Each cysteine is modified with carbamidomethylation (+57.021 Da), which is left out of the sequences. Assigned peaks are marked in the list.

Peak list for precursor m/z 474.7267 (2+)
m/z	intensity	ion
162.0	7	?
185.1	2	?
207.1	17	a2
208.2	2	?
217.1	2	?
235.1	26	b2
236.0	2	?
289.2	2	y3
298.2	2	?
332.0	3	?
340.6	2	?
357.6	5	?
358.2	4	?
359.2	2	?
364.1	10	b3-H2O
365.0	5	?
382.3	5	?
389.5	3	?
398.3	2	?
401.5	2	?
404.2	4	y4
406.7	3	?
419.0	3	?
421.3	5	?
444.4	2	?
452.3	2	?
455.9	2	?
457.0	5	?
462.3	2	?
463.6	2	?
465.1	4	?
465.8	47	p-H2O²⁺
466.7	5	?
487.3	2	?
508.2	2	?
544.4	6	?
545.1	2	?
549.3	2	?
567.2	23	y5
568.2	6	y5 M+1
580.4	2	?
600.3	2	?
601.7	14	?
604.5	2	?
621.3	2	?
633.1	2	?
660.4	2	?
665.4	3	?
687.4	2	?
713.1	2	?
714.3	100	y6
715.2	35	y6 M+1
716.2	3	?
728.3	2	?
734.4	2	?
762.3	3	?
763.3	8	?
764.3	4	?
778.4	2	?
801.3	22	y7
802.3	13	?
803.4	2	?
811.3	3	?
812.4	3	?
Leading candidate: FSFYDAAK, probability 0.99
PTMs: none; Chemical formula: C46H61N9O13; Monoisotopic mass: 947.4389 Da; Precursor error: -0.0 ppm; Bond coverage: 5 of 7; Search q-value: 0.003; Observed mass: 947.439 Da; Stretches of unproven order: A6-K8

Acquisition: Sample origin: Ceratopteris richardii. Recorded for this sample: run type: fraction series; material: frond extract; extract: native extract, size exclusion chromatography. Proteolysis was carried out with trypsin. Instrument: Orbitrap Fusion. Fragment tolerance: 0.5 m/z.